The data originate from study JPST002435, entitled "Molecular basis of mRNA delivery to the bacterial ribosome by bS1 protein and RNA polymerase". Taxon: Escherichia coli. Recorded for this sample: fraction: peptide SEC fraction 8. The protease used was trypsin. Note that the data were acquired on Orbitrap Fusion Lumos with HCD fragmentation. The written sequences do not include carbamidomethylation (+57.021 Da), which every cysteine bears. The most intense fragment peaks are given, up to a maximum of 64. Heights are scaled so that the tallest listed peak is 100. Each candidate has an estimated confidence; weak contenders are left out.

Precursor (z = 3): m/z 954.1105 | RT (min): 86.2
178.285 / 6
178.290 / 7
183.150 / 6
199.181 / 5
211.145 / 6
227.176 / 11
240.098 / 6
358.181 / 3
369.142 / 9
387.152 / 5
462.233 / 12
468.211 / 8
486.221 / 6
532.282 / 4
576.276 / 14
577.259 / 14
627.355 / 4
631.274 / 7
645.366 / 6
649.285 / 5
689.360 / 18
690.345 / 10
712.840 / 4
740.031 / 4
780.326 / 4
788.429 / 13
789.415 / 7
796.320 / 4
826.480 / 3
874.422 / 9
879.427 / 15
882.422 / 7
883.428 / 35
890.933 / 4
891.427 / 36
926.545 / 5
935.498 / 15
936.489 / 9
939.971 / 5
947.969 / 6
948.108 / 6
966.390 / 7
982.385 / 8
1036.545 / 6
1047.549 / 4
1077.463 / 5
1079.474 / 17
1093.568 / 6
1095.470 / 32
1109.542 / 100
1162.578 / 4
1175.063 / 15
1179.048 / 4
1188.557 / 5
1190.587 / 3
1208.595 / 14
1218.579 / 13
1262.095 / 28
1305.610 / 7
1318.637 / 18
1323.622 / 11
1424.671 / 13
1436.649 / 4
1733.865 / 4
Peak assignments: [(462.23, "y4"), (576.28, "y5"), (689.36, "y6"), (788.43, "y7"), (935.50, "y8"), (1036.55, "y9"), (1093.57, "y10"), (1208.60, "y11"), (1323.62, "y12"), (1424.67, "y13"), (712.84, "y13++"), (883.43, "y16++"), (939.97, "y17++"), (387.15, "b3"), (486.22, "b4"), (649.29, "b5"), (796.32, "b6"), (982.39, "b8"), (1095.47, "b9"), (1305.61, "b11"), (1436.65, "b12"), (1190.59, "y11-H2O"), (874.42, "y16-H2O++"), (1179.05, "y21-H2O++"), (240.10, "b2-H2O"), (369.14, "b3-H2O"), (468.21, "b4-H2O"), (631.27, "b5-H2O"), (1077.46, "b9-H2O"), (948.11, "parent-H2O+++"), (183.15, "internal IP-CO"), (211.15, "internal IP")]
Candidate peptides:
1. EQEVYM[+15.9949]GEIPLMTDN[+0.9840]GTFVINGTER (confidence 0.98)
Modifications: oxidation on M6 and deamidation on N15 | Formula: C122H190N30O45S2 | Monoisotopic mass: 2859.2943 Da | Share of listed intensity explained: 44% | Bond coverage: 17 of 24 | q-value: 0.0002 | Protein: DNA-directed RNA polymerase subunit beta (rpoB, P0A8V4) | Location: 119-143 | Precursor neutral mass: 2859.310 Da